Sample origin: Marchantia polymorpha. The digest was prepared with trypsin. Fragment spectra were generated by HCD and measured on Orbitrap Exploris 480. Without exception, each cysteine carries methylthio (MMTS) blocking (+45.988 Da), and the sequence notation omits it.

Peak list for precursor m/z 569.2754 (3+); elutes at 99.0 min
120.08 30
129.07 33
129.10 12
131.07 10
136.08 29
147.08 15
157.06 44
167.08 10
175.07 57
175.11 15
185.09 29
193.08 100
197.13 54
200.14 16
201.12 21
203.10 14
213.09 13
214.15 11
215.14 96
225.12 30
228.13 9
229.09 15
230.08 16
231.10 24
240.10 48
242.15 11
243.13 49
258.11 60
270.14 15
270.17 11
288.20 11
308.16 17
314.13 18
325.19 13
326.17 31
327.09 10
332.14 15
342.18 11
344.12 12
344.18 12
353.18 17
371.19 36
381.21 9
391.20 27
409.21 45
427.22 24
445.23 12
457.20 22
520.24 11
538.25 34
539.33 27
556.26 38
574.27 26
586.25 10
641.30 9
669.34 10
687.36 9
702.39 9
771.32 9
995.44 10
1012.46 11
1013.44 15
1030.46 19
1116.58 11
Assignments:
193.08  y(2) +SS
243.13  b(2) +EL
344.18  b(3) +T
445.23  b(4) +T
574.27  b(5) +E
687.36  b(6) +I
1030.46  b(9) +DNN
175.07  y(2)-H2O
225.12  b(2)-H2O
326.17  b(3)-H2O
427.22  b(4)-H2O
556.26  b(5)-H2O
669.34  b(6)-H2O
1012.46  b(9)-H2O
1013.44  b(9)-NH3
215.14  a(2)
314.13  int TTE-H2O
332.14  int TTE
342.18  int NNI
344.12  int DNN
353.18  int IEQ-H2O
371.19  int IEQ
457.20  int IDNN
Best hit: ELTTEIDNNIEQISS
Assignment confidence: almost certain
Alternatives: none found
Modified residues: none | Precursor error: -0.6 ppm | Bond coverage: 7 of 14 | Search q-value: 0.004 | Protein's organism: Homo sapiens | Neutral mass: 1704.804 Da